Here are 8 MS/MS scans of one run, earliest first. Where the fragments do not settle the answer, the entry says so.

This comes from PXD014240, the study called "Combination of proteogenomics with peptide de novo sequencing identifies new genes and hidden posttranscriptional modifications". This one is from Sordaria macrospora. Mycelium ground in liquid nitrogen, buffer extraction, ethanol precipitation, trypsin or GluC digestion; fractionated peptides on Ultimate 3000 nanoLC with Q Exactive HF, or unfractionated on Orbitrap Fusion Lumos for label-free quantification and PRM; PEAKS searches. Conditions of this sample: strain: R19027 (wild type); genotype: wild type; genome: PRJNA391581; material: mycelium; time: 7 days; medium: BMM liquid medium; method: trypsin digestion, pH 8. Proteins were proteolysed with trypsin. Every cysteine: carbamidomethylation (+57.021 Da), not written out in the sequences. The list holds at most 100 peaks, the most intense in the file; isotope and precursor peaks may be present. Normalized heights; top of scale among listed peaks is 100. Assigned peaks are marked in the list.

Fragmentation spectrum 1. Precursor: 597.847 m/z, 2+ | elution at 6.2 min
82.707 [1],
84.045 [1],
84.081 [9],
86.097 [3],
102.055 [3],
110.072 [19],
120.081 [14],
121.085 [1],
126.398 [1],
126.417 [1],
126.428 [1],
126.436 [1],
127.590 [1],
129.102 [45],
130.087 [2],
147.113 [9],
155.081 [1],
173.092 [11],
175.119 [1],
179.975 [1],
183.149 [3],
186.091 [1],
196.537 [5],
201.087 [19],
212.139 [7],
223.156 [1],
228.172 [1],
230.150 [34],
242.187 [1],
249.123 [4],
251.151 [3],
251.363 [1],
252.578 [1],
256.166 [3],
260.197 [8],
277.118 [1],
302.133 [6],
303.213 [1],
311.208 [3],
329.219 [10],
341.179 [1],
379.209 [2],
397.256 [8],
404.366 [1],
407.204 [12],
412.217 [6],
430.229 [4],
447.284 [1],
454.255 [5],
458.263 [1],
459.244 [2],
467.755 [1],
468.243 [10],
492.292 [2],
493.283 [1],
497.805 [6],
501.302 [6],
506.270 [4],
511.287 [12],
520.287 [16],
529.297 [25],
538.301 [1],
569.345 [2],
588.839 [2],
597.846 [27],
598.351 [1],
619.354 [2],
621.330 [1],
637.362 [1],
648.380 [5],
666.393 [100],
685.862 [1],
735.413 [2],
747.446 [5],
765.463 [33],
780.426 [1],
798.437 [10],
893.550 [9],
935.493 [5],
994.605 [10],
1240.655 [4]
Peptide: no peptide assigned

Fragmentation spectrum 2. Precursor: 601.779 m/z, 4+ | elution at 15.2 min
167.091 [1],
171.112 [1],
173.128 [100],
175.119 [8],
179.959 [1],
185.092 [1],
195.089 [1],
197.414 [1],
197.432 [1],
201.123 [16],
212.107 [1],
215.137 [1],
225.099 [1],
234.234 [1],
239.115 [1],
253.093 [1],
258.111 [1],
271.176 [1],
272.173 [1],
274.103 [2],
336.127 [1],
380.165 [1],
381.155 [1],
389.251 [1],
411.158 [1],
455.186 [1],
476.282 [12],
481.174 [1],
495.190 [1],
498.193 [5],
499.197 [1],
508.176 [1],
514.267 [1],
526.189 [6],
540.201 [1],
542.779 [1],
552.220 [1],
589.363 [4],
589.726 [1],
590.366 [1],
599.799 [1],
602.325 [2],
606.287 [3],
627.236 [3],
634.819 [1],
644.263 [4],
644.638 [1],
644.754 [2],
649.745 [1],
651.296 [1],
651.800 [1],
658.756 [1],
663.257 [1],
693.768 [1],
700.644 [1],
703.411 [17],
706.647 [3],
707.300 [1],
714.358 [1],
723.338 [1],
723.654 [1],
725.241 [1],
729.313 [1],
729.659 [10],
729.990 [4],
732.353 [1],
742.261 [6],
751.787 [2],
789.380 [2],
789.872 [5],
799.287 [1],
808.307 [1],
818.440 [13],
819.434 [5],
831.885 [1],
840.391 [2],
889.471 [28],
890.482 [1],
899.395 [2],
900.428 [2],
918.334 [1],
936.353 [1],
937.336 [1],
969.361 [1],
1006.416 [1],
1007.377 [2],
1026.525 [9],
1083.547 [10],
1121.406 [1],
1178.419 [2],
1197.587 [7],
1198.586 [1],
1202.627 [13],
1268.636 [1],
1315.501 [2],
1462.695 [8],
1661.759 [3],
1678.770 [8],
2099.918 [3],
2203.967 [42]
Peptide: no reliable match

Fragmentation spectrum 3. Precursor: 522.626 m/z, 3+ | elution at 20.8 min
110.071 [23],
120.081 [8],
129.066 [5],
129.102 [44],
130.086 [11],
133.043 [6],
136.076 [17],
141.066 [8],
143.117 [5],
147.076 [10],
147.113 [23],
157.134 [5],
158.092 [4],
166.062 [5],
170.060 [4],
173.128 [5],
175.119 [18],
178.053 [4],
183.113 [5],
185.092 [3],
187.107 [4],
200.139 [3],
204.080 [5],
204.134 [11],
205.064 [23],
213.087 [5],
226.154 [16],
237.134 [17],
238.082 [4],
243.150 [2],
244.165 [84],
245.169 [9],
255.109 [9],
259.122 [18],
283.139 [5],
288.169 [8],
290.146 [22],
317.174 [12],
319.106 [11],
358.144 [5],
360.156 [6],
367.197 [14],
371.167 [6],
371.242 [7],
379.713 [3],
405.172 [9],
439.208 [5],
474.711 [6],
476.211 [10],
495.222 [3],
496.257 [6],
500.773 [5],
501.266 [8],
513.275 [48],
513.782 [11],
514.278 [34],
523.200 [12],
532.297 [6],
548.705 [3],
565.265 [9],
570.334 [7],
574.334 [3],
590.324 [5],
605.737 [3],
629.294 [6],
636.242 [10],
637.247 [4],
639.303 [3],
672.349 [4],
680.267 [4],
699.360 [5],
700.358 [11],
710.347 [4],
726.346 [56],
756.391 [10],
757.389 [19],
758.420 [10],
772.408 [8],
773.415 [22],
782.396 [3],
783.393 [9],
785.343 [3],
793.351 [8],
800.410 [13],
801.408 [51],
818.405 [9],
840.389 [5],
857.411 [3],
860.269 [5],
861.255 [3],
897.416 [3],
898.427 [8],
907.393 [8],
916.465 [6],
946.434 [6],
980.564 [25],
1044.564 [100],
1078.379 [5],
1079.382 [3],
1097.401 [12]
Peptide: unassigned

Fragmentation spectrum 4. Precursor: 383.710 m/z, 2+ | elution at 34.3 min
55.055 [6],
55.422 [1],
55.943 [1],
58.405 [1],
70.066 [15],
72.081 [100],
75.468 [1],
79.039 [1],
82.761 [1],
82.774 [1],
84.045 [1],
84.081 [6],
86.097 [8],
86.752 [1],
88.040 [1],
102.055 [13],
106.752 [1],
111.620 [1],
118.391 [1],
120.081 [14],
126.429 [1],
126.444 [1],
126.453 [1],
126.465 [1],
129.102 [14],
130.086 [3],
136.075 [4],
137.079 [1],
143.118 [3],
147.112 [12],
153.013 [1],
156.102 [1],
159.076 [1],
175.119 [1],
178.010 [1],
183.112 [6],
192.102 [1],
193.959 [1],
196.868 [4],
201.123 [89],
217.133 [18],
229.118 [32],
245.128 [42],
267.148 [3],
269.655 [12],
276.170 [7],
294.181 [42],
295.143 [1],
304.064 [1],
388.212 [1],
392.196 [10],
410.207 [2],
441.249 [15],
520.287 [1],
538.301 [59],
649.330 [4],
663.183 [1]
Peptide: no reliable match

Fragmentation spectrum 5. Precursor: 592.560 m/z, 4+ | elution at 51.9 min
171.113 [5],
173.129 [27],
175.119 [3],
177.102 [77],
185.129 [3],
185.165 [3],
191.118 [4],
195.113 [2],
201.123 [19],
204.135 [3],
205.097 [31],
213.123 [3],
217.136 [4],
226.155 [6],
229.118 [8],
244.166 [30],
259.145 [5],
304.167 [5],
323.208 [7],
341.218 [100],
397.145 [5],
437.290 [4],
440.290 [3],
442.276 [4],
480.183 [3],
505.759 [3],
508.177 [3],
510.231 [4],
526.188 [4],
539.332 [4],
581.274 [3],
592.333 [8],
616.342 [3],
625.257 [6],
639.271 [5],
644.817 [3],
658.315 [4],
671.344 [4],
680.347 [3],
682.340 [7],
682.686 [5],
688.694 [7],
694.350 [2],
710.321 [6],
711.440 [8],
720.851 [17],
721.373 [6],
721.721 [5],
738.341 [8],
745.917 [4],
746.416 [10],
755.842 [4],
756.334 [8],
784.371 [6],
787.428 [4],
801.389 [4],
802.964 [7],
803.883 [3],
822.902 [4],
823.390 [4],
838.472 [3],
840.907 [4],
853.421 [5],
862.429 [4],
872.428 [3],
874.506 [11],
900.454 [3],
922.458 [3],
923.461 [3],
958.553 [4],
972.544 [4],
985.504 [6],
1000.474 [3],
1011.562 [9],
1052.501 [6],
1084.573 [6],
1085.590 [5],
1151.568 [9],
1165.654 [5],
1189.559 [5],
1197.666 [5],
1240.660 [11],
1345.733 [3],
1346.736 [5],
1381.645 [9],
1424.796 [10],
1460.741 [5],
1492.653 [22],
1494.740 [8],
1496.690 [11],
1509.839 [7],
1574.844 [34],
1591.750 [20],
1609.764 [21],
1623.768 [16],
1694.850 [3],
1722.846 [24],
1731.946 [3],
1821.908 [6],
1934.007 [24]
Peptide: not identified
Part of the spectrum fits: GFVESDGHIAITGAHYSAIVPPK, charge 4, m/z 592.31; its peaks: 205.097 b2, 244.166 y2, 304.167 b3, 341.218 y3, 440.290 y4, 711.440 y7, 874.506 y8, 1011.562 y9, 1240.660 y12, 1424.796 y14, 1731.946 y17, 1934.007 y19

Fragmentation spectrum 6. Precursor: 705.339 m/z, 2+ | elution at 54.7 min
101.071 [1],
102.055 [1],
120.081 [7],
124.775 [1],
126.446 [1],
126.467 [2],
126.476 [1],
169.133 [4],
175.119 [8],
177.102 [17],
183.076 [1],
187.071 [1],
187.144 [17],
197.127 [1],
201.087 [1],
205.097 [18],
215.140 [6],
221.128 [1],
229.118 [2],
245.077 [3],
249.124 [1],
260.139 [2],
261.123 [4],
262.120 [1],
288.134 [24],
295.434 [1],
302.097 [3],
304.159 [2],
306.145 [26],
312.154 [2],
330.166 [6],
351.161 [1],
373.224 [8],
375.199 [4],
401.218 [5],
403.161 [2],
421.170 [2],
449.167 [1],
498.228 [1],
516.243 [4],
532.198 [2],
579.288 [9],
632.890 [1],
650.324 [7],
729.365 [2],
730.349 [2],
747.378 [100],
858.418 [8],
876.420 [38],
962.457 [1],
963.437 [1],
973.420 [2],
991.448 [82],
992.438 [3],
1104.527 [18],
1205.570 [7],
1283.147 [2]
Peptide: unassigned

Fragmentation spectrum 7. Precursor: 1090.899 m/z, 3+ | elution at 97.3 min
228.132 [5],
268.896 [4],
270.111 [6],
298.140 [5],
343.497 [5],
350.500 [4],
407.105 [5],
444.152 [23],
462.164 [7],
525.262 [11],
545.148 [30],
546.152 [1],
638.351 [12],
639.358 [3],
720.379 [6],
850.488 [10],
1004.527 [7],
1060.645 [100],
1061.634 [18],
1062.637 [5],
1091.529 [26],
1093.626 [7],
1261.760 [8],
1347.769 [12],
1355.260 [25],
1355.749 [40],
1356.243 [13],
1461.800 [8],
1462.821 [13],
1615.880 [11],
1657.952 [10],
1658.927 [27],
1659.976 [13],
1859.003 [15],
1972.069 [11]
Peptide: unassigned

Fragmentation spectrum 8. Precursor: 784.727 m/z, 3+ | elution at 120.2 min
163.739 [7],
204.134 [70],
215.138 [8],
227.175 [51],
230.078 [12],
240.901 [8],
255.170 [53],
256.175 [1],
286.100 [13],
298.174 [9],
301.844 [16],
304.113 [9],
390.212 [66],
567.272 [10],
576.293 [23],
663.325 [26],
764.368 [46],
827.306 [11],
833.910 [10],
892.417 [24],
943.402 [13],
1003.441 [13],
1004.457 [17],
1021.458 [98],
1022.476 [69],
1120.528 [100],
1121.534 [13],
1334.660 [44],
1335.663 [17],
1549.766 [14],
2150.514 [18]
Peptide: no confident match